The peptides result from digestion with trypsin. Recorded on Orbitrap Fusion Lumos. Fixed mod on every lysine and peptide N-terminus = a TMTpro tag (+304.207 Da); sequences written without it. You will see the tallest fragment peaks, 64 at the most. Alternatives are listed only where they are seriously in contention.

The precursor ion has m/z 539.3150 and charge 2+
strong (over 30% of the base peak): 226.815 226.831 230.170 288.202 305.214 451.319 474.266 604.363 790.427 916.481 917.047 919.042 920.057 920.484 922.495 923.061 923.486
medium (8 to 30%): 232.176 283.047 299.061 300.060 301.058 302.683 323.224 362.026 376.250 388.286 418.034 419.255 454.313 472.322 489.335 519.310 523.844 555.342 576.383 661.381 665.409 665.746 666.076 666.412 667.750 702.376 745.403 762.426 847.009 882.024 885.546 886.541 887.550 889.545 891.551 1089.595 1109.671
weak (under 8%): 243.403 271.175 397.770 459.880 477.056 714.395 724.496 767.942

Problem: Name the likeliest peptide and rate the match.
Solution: {"ALDGELR": "probable, 90%"}

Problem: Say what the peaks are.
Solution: 271.175 = y2-NH3+, 288.202 = y2+, 305.214 = cleaved tag, 376.250 = b1+, 474.266 = y4+, 489.335 = b2+, 604.363 = b3+, 661.381 = b4+, 702.376 = y6+, 762.426 = a5+, 790.427 = b5+

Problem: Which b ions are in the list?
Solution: b1, b2, b3, b4 and b5.

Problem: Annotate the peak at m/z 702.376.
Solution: m/z 702.376 is due to y6+, that is, the last 6 residues (LDGELR), charge 1+.

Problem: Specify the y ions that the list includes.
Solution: y2, y4 and y6.

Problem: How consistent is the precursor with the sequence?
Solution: The computed m/z is 539.3148; the error is therefore +0.4 ppm.